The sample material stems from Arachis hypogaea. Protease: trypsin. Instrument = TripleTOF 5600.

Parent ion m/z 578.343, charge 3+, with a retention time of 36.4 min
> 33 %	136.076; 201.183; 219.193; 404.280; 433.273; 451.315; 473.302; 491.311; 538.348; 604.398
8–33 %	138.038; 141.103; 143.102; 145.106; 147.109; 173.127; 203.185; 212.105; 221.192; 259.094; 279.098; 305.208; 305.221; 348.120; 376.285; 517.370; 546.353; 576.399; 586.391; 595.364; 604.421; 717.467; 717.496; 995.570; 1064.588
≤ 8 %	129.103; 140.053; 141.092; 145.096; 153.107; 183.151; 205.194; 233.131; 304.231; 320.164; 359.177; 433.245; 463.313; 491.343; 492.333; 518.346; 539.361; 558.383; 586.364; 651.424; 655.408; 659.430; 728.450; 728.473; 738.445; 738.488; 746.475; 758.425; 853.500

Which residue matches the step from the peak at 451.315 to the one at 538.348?
Peak-to-peak difference 87.033; matches serine (S), residue mass 87.032.

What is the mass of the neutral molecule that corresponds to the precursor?
1732.007 Da, where the mass equals 3 times (m/z − 1.00728).

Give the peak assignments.
imm. Y 136.076
YD internal 279.098
a1 376.285
b1 404.280
y1 451.315
a2 463.313
b2-H2O 473.302
b2 491.311
y2 538.348
a3 576.399
b3-H2O 586.391
b3 604.398
y3 651.424
b4 717.467
y5 853.500
b6 995.570
b7-H2O 1064.588

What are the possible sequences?
[iTRAQ8plex]-VSIIYDSLSK[iTRAQ8plex] 0.90

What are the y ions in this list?
y1, y2, y3 and y5.

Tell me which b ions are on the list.
b1, b2, b3, b4 and b6.

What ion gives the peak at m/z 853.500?
m/z 853.500, ion y5, the last 5 residues (DSLSK), charge 1+.

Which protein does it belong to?
Bark agglutinin (Ahy_B09g098671, A0A444XRS0), residues 196 to 205.